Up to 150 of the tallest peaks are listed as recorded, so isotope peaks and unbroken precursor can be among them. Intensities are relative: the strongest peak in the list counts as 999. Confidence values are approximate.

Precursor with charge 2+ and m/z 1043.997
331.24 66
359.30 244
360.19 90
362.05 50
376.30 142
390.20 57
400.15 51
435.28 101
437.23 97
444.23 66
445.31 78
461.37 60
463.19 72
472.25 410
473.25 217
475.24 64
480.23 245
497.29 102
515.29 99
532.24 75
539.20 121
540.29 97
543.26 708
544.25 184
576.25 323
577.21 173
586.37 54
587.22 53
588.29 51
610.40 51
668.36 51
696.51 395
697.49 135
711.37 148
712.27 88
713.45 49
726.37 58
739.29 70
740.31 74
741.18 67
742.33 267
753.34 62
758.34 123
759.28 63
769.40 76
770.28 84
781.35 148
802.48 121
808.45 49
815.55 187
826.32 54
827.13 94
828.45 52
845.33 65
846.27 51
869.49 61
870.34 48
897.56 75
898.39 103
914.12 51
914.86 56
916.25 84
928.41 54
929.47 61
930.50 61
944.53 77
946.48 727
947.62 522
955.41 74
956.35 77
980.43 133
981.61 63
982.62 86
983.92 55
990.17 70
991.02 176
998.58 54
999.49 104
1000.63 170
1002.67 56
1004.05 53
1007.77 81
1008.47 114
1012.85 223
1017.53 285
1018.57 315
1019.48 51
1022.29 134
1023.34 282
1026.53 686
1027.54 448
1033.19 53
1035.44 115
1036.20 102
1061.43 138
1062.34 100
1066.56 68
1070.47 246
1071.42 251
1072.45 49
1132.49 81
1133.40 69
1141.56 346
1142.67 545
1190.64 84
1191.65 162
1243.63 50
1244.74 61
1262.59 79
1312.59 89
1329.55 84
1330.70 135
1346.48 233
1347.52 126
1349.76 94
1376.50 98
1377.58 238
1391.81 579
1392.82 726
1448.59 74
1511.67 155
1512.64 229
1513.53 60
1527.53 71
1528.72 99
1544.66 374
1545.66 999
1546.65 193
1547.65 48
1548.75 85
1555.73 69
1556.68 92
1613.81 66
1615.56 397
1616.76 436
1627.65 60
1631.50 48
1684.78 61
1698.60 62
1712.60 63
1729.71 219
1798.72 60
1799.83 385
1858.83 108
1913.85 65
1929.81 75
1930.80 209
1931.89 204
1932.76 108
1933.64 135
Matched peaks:
532.24 → y4
758.34 → y6 +PE
845.33 → y7 +S
946.48 → y8 +T
1061.43 → y9 +D
1190.64 → y10 +E
1376.50 → y11 +W
1544.66 → y13 +PA
1615.56 → y14 +A
808.45 → y14^2
359.30 → b1 +[+229.1629]-E
472.25 → b2 +L
543.26 → b3 +A
711.37 → b5 +PA
897.56 → b6 +W
1026.53 → b7 +E
1141.56 → b8 +D
1329.55 → b10 +TS
1555.73 → b12 +PE
1798.72 → b14 +QD
740.31 → y6-H2O
828.45 → y7-NH3
928.41 → y8-H2O
929.47 → y8-NH3
1008.47 → b7-H2O
331.24 → a1
444.23 → a2
515.29 → a3
869.49 → a6
998.58 → a7
544.25 → b3+i
712.27 → b5+i
759.28 → y6+i
947.62 → y8+i
1027.54 → b7+i
1062.34 → y9+i
Candidates, best first:
1. [+229.1629]-ELAPAWEDTSPEQDNR [almost certain]
Molecular formula: C86[13C]4H136N23[15N]O33
Explained intensity: 31%
Bond coverage: 11 of 15
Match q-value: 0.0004
Source protein: Microtubule-associated protein 1A (MAP1A, P78559)
Protein positions: 1666-1681
Species: Homo sapiens

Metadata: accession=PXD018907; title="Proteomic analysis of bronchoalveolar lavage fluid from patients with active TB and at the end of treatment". Taxonomy: Homo sapiens. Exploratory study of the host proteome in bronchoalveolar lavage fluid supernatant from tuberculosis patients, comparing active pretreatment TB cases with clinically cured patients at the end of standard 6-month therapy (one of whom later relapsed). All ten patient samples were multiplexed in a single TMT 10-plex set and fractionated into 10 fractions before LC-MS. The sample: material: bronchoalveolar lavage fluid supernatant; mixed groups: active TB pretreatment and end of treatment in one TMT set; extract: albumin and IgG depleted, C18 StageTip fractionated peptides; fraction: fraction 2. Proteolytic enzyme: trypsin. Instrument: Orbitrap Fusion Lumos (fragmentation by CID). MS2 resolution: low (0.5 m/z tolerance).